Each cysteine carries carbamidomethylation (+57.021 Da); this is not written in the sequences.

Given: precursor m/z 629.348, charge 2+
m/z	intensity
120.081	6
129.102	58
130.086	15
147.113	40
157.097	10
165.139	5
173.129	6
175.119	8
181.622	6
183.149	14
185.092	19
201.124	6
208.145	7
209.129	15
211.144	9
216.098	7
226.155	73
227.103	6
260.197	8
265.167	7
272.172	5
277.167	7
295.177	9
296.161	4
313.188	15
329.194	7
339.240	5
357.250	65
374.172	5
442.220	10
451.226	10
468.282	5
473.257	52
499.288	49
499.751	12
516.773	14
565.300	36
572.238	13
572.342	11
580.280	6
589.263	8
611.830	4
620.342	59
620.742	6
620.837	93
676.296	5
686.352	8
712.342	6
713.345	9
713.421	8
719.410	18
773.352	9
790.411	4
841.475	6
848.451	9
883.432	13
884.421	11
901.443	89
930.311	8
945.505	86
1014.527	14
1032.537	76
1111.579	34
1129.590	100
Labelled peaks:
y1: 147.113
y2: 260.197
y3: 357.250
y5: 572.342
y6: 719.410
y7: 848.451
y8: 945.505
y8++: 473.257
y9: 1032.537
y9++: 516.773
y10: 1129.590
y10++: 565.300
b2: 226.155
b3: 313.188
b6: 686.352
b8: 901.443
b8++: 451.226
b9++: 499.751
b10: 1111.579
y1-H2O: 129.102
y1-NH3: 130.086
y3-H2O: 339.240
y4-NH3: 468.282
y9-H2O: 1014.527
b2-H2O: 208.145
b2-NH3: 209.129
b3-H2O: 295.177
b3-NH3: 296.161
b8-H2O: 883.432
b8-NH3: 884.421
b8-H2O++: 442.220
prec-H2O++: 620.342
prec-NH3++: 620.837
int PS-CO: 157.097
int PL-CO: 183.149
int PS: 185.092
int PL: 211.144
int SQ: 216.098
int PE: 227.103
int PEF: 374.172
int PEFSQ: 589.263
imm(F): 120.081
Proposed peptide: KPSPEFSQPLK
P(correct): 0.99
Molecular formula: C58H92N14O17
Theoretical neutral mass: 1256.6765 Da
Protein match: Thioredoxin-related transmembrane protein 1 (Tmx1, G3ILB1)
Species: Cricetulus griseus
Observed mass: 1256.681 Da
Order taken from the database: S7-Q8

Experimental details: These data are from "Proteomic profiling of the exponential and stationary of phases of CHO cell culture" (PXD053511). Species of origin: Cricetulus griseus. The digest was prepared with trypsin. Instrument used: Orbitrap Eclipse. Fragmentation used: HCD.